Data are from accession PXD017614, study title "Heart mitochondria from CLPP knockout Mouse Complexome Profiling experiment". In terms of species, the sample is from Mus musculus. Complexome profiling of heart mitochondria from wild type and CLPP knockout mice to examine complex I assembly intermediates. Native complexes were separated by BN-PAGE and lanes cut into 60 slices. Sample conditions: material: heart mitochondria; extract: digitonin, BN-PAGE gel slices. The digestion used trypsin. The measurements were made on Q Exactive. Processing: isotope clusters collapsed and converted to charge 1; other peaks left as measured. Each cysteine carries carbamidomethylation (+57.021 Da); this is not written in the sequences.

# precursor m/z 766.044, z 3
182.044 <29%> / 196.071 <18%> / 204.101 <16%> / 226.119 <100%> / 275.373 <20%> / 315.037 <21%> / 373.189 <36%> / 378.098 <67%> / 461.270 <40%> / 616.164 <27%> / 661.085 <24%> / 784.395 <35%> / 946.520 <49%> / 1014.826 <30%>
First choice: DM[+15.9949]DLIDVNEAFAPQFLSVQK
Est. probability: 0.60
Also possible: anything else [0.40]
Fragment assignments: b3 at 378.10 | y8 at 946.52 | y4 at 461.27 | internal PQF at 373.19